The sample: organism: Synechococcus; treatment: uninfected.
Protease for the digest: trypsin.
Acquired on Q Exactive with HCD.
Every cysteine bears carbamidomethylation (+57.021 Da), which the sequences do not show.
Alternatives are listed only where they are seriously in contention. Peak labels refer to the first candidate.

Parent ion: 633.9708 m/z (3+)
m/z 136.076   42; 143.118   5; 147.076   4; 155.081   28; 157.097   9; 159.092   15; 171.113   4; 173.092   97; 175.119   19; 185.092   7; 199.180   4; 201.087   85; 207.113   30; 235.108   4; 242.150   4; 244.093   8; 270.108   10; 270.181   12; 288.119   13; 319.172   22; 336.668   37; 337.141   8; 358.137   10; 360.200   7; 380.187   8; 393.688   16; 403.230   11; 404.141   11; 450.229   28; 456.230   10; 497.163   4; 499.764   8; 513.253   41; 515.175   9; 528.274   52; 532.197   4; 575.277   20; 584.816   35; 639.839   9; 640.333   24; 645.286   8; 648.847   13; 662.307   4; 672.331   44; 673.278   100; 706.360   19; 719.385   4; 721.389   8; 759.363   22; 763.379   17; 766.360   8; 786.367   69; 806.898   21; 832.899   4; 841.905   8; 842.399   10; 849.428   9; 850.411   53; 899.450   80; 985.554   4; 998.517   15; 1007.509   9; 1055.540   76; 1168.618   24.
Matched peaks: [(175.119, "y1"), (319.172, "y3"), (456.230, "y4"), (513.253, "y5"), (673.278, "y6"), (337.141, "y6^2"), (786.367, "y7"), (393.688, "y7^2"), (899.450, "y8"), (450.229, "y8^2"), (998.517, "y9"), (499.764, "y9^2"), (1055.540, "y10"), (528.274, "y10^2"), (1168.618, "y11"), (584.816, "y11^2"), (648.847, "y12^2"), (706.360, "y13^2"), (763.379, "y14^2"), (806.898, "y15^2"), (850.411, "y16^2"), (201.087, "b2"), (288.119, "b3"), (639.839, "y12-H2O^2"), (640.333, "y12-NH3^2"), (841.905, "y16-NH3^2"), (270.108, "b3-H2O"), (173.092, "a2"), (143.118, "internal LG-CO"), (157.097, "internal GV"), (171.113, "internal LG"), (242.150, "internal QL"), (244.093, "internal DQ"), (270.181, "internal LGV"), (358.137, "internal NDQ"), (404.141, "internal SSND"), (842.399, "y16-NH3^2 13C")]
Rank 1: AESSNDQLGVLICGHGSR [confident]
Calculated mass: 1898.8905 Da
Error: +0.1 ppm
Matched intensity: 75%
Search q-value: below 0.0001
Precursor neutral mass: 1898.891 Da